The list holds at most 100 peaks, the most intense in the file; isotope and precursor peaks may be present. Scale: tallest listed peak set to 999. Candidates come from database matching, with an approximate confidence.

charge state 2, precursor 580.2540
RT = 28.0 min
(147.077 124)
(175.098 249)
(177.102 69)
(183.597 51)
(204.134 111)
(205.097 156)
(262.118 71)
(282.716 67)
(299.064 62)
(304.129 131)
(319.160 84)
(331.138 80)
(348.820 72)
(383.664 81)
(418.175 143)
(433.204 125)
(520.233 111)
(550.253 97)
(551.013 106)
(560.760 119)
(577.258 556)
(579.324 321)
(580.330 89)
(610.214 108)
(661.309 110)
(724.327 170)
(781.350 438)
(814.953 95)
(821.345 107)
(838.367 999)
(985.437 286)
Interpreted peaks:
y2 +GK	204.134
y3 +D	319.160
y4 +N	433.204
y5 +S	520.233
y6 +G	577.258
y7 +F	724.327
y8 +G	781.350
y9 +G	838.367
y10 +F	985.437
y9-NH3	821.345
b3-H2O	304.129
b5-H2O	418.175
a2	147.077
int. FG-CO	177.102
int. FG	205.097
int. FGG	262.118
Possible sequences:
1. SSFGGFGSNDGK [0.99]
PTMs: none | Calculated monoisotopic mass: 1158.4942 Da

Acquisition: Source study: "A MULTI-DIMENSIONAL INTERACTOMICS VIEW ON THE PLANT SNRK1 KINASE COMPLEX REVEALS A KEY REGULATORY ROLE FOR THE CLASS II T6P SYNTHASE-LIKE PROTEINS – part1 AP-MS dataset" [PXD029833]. The origin of the sample is Arabidopsis thaliana. Proteins were subjected to digestion with trypsin.